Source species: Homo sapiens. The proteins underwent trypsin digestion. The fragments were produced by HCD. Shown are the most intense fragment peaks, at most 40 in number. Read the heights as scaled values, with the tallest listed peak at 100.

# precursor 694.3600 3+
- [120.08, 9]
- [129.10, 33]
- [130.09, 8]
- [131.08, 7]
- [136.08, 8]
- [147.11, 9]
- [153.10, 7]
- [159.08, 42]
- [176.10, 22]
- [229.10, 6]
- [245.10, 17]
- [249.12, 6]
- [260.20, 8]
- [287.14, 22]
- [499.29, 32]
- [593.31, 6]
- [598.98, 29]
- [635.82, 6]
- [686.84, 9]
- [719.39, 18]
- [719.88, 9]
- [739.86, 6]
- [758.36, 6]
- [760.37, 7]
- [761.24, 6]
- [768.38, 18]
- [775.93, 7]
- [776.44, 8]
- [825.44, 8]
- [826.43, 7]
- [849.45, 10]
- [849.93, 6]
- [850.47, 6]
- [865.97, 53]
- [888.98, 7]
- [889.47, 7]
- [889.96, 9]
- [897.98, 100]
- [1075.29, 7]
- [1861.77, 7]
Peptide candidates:
- TGQPM[Oxidation]INLYTDRETGKLK	0.90
PTMs: oxidation on M5
Chemical formula: C89H149N25O30S
Calculated monoisotopic mass: 2080.0623 Da
Share of listed intensity explained: 67%
Backbone bonds with an ion: 7 of 17
Measured neutral mass: 2080.058 Da
Peak assignments:
y1: 147.11
y2: 260.20
y12++: 719.39
y13++: 775.93
y14++: 849.45
y15++: 897.98
y15+++: 598.98
b2: 159.08
b3: 287.14
y1-H2O: 129.10
y1-NH3: 130.09
y15-CH4SO++: 865.97
y15-H2O++: 888.98
y15-NH3++: 889.47
a2: 131.08
internal-PM[Oxidation]: 245.10
Y immonium: 136.08
y13++ iso1: 776.44
y15-NH3++ iso1: 889.96